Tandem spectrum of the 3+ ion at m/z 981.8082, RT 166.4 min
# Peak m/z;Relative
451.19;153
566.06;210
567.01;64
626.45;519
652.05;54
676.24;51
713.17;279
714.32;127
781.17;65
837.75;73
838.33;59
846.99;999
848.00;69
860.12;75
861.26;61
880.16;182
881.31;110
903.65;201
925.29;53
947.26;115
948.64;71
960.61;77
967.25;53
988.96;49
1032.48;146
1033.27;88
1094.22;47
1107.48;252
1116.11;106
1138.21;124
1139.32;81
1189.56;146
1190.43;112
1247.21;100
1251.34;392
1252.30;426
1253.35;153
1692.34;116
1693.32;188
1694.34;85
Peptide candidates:
1. [+304.2071]-EFAEVSGNLPDEQEM[+15.9949]SFFDK[+304.2071], 99%
Mods: a TMTpro tag on the N-terminus, oxidation on M15 and a TMTpro tag on K20
Elemental formula: C118[13C]14H197N25[15N]4O44S
Precursor error: -3.8 ppm
Share of listed intensity explained: 72%
Precursor neutral mass: 2942.403 Da
Residues the ladder does not order: E1-A3, P10-E12, Q13-E14
Assignments: y1 451.19, y2 566.06, y3 713.17, y4 860.12, y5 947.26, y6 1094.22, y8^2+ 676.24, y11^2+ 846.99, y12^2+ 903.65, y13^2+ 960.61, y14^2+ 988.96, y15^2+ 1032.48, b3 652.05, b4 781.17, b5 880.16, b6 967.25, b8 1138.21, b9 1251.34, b9^2+ 626.45, b14^2+ 925.29, b17^2+ 1116.11, b18^2+ 1189.56, y11-H2O^2+ 837.75, y2 13C 567.01, y3 13C 714.32, b5 13C 881.31, b8 13C 1139.32

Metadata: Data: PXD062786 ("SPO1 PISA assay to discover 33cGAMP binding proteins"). Species of origin: Bacillus phage SPO1. The study asks which proteins in Bacillus phage SPO1-infected cell lysate bind the bacterial immune signal 3′3′-cGAMP, as part of discovering the anti-CBASS protein Acb4. Lysates were incubated with buffer, 3′3′-cGAMP or 3′3′-cGG, heated across a temperature gradient, and the soluble proteins were compared by TMT-multiplexed proteome integral solubility alteration (PISA) proteomics. Sample conditions: material: phage-infected cell lysate; extract: soluble protein after heat treatment (PISA); multiplexed conditions: buffer control, 3′3′-cGAMP 200 µM, 3′3′-cGG 200 µM; heat gradient 48–58 °C. Digest: trypsin. Tandem mass spectra were obtained on Orbitrap Eclipse by means of CID fragmentation. Fragments were measured at unit resolution, so match them within 0.5 m/z.